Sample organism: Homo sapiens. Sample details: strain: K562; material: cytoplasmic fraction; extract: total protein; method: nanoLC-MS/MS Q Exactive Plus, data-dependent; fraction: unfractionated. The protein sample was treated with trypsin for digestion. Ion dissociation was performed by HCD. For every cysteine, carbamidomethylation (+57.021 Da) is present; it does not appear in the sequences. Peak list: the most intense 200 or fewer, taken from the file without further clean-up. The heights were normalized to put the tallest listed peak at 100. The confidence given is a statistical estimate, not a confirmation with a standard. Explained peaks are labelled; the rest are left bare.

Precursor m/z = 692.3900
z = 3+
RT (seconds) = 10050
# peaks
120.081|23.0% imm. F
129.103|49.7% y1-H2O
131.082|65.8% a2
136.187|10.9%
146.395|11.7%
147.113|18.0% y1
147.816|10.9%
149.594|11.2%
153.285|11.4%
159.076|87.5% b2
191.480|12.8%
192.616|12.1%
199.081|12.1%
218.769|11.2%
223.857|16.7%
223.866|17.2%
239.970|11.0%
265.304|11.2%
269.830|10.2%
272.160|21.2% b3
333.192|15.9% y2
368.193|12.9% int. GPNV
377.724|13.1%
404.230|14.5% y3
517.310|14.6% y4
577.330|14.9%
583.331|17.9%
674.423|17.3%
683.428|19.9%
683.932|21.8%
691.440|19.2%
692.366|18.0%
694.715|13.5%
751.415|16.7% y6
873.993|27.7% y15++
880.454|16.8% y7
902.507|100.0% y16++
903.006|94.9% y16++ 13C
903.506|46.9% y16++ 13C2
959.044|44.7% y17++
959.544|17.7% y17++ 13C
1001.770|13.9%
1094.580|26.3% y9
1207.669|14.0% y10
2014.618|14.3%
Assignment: SALGPNVTKITLESFLAWK, 0.99
Mods: none | Molecular formula: C97H155N23O27 | Monoisotopic mass: 2074.1463 Da | Intensity explained: 67% | Source protein: Zinc finger CCCH domain-containing protein 15 (ZC3H15, Q8WU90) | Species: Homo sapiens | Precursor neutral mass: 2074.148 Da